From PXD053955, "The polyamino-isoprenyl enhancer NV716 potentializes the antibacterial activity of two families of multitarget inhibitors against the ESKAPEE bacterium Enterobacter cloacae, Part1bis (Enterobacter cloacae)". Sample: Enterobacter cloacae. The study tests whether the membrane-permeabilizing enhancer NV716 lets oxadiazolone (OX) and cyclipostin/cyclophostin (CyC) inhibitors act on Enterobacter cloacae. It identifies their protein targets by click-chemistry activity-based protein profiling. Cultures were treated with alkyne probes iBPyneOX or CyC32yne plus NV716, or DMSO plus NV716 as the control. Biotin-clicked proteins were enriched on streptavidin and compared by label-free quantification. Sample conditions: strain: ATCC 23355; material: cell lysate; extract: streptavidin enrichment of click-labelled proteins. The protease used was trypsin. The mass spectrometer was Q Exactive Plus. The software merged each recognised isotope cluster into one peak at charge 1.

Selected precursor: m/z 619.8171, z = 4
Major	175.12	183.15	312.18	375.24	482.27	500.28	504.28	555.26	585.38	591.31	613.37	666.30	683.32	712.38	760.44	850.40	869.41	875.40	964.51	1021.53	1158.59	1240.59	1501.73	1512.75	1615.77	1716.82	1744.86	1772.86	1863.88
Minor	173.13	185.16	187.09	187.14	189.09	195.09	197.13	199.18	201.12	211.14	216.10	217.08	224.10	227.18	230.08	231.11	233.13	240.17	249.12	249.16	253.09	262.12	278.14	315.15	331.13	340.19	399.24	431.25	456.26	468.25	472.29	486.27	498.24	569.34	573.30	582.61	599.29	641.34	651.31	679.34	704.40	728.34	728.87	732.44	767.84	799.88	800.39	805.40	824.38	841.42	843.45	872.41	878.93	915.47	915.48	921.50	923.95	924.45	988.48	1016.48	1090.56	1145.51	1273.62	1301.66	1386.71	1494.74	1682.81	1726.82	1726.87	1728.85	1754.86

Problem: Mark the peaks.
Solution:
613.37  b5
591.31  y5
1021.53  y9
1615.77  y14
1716.82  y15
760.44  b6
964.51  y8
1772.86  b15
1744.86  a15
500.28  b4
1158.59  y10
175.12  y1
1512.75  b13
1501.73  y13
585.38  a5
375.24  y3
504.28  y4
1863.88  y16
850.40  y15-NH3²⁺
482.27  b4-H2O
704.40  y6
1273.62  y11
732.44  a6
1386.71  y12
1754.86  b15-H2O
1090.56  b9
1494.74  b13-H2O
201.12  int IS
249.12  int FT
217.08  int SE
173.13  int IS-CO
800.39  y14-NH3²⁺+i
189.09  int SE-CO
799.88  y14-NH3²⁺
195.09  int HG
573.30  y5-H2O
230.08  int ND
486.27  y4-H2O
399.24  b3
253.09  int DH
331.13  int TND
431.25  b7²⁺
216.10  int TN
231.11  int FT-H2O
472.29  a4
1301.66  b11-NH3
805.40  b14²⁺

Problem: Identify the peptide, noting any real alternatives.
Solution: RIETLFTNDLDHGPYISETVR - 99%

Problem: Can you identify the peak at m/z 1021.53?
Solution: m/z 1021.53 represents y9, namely the last 9 residues (GPYISETVR), charge 1+.

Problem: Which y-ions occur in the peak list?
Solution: y1, y3, y4, y5, y6, y8, y9, y10, y11, y12, y13, y14, y15 and y16.

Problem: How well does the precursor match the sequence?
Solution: The calculated value is m/z 619.8171, and the resulting error is 0.0 ppm.

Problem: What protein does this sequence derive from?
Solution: DNA-directed RNA polymerase subunit beta (rpoB, A0A3R8YZ93), residues 332 to 352; it is shared, with other genes numbering 1.